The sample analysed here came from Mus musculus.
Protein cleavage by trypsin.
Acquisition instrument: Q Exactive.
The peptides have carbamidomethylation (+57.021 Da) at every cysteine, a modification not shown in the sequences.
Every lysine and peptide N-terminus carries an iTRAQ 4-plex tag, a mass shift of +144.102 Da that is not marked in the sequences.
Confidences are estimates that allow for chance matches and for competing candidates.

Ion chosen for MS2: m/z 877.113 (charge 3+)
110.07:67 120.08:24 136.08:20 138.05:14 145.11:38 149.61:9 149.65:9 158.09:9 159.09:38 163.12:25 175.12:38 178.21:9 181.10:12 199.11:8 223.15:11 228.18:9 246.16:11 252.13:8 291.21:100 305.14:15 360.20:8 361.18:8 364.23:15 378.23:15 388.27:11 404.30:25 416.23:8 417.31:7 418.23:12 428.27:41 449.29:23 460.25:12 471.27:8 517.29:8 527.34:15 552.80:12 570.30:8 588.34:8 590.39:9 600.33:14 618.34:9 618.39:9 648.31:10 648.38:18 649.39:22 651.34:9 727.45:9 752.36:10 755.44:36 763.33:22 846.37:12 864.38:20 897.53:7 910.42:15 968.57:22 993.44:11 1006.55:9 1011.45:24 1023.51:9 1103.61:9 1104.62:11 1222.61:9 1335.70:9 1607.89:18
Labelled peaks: 291.21 [y1] | 110.07 [Imm-H] | 428.27 [y2] | 145.11 [whole tag] | 755.44 [y5] | 1011.45 [b8] | 120.08 [Imm-F] | 763.33 [b6] | 968.57 [y8] | 864.38 [b7] | 527.34 [y3] | 378.23 [y5++] | 846.37 [b7-H2O] | 181.10 [internal-PT-H2O] | 993.44 [b8-H2O] | 648.31 [b5] | 360.20 [b2] | 199.11 [internal-PT] | 897.53 [y7]
Sequence: SQSSNDTFPTAMHIAAAVEVHK, high
Modified residues: only the fixed ones
Chemical formula: C108[13C]6H181N31[15N]2O36S
Theoretical neutral mass: 2628.3210 Da
Backbone bonds with an ion: 11 of 21
Taxon: Mus musculus
Measured neutral mass: 2628.317 Da